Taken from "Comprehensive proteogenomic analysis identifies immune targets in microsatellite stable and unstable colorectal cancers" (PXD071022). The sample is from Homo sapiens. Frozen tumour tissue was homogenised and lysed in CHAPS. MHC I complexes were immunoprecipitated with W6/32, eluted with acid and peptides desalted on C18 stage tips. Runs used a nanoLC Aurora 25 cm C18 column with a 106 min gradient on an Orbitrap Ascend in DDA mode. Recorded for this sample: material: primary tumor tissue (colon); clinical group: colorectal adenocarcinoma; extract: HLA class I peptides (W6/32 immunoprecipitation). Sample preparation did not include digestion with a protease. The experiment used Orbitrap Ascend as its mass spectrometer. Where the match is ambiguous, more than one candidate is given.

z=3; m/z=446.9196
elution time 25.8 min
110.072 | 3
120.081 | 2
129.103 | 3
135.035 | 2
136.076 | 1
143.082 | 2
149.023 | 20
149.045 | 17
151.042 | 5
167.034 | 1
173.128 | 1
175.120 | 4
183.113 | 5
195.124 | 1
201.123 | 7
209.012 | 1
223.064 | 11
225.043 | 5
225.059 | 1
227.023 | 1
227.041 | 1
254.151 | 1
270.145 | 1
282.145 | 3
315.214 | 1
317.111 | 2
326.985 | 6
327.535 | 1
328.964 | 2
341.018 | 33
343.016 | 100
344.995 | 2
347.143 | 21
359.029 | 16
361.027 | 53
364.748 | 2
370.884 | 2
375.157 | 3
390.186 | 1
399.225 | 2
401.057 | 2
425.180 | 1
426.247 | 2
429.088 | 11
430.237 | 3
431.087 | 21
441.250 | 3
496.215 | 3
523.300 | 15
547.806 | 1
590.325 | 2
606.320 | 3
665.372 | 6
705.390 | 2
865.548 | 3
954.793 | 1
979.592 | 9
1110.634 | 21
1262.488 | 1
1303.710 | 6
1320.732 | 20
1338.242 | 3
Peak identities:
175.120  y1
315.214  y5++
364.748  y6++
865.548  y7
979.592  y8
1110.634  y9
370.884  y9+++
201.123  a2
110.072  imm. H
What it could be:
1. EVMNHVLGKRR (0.90)
PTMs: none
Chemical formula: C56H99N21O15S
Backbone bonds with an ion: 6 of 10
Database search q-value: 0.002
Protein's organism: Homo sapiens
Precursor neutral mass: 1337.737 Da